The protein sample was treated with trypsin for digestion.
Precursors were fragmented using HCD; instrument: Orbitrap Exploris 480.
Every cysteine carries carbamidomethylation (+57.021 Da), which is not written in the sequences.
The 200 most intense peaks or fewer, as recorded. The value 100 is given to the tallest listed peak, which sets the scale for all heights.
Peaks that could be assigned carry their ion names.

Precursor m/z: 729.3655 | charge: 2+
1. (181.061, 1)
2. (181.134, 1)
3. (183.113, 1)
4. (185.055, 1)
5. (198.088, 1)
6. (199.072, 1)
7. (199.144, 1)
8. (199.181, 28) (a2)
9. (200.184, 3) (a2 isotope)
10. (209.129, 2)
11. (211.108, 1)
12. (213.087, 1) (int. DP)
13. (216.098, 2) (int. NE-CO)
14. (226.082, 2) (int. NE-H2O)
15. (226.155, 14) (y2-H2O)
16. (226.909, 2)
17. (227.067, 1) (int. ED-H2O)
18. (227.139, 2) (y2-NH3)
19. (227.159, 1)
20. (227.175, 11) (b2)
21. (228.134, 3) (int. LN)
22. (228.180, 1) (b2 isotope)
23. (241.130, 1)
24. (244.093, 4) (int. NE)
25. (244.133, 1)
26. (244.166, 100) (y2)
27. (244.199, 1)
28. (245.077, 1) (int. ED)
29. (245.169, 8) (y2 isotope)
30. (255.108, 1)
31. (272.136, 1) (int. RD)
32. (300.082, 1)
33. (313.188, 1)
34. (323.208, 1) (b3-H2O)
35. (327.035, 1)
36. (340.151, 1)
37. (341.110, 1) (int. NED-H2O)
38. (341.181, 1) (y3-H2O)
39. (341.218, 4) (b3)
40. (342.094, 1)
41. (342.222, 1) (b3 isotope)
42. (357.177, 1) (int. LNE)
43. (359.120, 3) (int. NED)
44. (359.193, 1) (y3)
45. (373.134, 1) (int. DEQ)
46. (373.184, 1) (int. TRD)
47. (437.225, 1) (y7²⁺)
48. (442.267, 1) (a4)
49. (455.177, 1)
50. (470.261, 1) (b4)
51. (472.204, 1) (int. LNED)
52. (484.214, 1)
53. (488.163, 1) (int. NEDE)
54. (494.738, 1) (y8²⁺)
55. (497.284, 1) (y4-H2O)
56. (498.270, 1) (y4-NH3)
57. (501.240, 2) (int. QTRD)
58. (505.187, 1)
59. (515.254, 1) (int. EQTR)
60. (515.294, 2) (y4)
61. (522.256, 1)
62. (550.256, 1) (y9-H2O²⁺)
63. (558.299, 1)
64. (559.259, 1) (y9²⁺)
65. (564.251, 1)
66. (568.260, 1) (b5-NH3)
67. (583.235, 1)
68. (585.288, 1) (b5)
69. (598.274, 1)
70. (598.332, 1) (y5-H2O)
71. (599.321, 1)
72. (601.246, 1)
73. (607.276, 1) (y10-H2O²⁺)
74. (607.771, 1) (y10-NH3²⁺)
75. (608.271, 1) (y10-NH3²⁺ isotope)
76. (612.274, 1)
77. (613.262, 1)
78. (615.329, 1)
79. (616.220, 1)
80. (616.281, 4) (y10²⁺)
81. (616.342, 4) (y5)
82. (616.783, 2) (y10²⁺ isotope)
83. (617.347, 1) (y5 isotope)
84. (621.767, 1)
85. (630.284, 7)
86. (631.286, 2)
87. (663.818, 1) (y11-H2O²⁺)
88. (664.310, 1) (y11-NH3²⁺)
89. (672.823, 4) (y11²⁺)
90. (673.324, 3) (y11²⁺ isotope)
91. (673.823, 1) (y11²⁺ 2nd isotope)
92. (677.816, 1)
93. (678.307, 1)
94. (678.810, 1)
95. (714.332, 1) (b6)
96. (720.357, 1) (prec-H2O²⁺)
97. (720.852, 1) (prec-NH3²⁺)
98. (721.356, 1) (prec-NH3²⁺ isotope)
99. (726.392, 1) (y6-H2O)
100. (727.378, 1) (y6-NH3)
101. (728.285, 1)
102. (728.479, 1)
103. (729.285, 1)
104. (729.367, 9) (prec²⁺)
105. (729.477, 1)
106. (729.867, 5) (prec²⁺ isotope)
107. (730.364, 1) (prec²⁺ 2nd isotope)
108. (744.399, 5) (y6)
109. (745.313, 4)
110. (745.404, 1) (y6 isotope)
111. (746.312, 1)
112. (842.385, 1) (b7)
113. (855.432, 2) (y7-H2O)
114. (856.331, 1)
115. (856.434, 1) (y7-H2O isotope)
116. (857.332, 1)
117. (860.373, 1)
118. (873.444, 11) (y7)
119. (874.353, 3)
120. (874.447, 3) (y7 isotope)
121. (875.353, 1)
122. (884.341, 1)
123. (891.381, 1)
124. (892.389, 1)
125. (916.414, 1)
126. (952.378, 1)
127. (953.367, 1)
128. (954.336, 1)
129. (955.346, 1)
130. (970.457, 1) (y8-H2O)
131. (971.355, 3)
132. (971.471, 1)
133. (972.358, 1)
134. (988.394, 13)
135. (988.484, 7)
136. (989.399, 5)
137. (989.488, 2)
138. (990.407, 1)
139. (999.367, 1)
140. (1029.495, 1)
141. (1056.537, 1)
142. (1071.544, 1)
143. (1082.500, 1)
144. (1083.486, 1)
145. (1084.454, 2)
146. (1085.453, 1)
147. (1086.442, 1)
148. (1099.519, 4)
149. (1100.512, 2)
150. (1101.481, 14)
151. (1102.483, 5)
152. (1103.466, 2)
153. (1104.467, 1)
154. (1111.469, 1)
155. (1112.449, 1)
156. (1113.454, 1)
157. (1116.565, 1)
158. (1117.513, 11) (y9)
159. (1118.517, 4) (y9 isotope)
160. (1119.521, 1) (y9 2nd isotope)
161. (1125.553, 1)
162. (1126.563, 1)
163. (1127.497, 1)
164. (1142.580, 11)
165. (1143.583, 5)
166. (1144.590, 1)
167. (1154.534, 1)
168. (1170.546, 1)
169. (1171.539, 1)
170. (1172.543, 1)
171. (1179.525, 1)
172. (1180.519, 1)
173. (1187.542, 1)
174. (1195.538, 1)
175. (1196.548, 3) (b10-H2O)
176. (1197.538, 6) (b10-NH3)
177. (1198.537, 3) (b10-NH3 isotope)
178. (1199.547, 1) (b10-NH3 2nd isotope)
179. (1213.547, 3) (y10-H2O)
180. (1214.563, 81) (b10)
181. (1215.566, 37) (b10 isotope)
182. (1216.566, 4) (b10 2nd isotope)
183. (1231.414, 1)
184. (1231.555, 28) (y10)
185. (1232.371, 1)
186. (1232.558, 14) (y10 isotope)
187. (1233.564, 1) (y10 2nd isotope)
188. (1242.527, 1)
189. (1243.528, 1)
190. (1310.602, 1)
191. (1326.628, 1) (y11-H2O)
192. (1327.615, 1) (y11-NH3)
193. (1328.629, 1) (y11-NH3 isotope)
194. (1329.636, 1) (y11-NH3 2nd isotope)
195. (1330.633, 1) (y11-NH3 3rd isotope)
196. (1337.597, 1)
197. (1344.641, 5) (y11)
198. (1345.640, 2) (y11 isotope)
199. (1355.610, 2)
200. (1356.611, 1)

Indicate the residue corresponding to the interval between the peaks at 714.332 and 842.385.
A difference of 128.053 is observed; it matches glutamine (Q), residue mass 128.059.

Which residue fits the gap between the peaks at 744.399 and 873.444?
Gap: 129.045 | Match: glutamate (E) | Residue mass: 129.043

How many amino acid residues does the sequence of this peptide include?
Its length is 12 residues.

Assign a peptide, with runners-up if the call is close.
ILNEDEQTRDPK
ID confidence: high
Could also be: none found